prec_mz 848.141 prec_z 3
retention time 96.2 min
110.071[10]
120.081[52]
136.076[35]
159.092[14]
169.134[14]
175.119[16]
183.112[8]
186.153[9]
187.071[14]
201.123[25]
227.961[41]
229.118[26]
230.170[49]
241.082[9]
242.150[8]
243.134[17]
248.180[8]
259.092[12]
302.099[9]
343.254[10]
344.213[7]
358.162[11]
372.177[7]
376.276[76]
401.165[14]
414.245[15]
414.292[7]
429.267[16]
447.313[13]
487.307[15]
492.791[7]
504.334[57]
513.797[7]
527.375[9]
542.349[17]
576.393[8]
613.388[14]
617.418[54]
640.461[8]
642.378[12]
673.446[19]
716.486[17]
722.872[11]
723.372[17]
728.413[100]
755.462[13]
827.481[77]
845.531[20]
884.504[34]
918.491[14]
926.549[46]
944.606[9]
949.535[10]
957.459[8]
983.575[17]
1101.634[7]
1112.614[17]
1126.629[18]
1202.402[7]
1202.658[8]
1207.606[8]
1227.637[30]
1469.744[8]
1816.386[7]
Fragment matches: 376.276 -> y1; 504.334 -> y2; 617.418 -> y3; 716.486 -> y4; 845.531 -> y5; 944.606 -> y6; 429.267 -> b2; 542.349 -> b3; 613.388 -> b4; 728.413 -> b5; 827.481 -> b6; 926.549 -> b7; 983.575 -> b8; 1112.614 -> b9; 1227.637 -> b10; 487.307 -> y2-NH3; 187.071 -> AD internal; 201.123 -> DL-CO internal; 229.118 -> DL internal; 241.082 -> EE-H2O internal; 242.150 -> QI internal; 243.134 -> LE internal; 259.092 -> EE internal; 302.099 -> GED internal; 358.162 -> EDL internal; 372.177 -> LEE internal; 401.165 -> VGED internal; 230.170 -> cleaved tag
Proposed peptides: {"(tmt)-AQIADVVGEDLEEVEVLQK(tmt)": "confident"}
Modified residues: a TMT 6/10/11-plex tag on the N-terminus and a TMT 6/10/11-plex tag on K19
Elemental formula: C106[13C]8H190N24[15N]2O38
Calculated mass: 2541.3943 Da
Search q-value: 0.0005
Protein's organism: Drosophila melanogaster
Peptide ends: one end was not made by the enzyme
Order not shown by the fragments: A1-Q2, L11-E13

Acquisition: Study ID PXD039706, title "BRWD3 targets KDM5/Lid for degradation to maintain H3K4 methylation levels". Derived from Drosophila melanogaster. The sample: material: embryos; time: 18-24 h after egg laying; extract: anti-HA immunoprecipitation; mixed conditions: BRWD3-HA IP and Oregon-R control IP, 3 replicates each. Protease used: trypsin. Acquired on Orbitrap Fusion with HCD.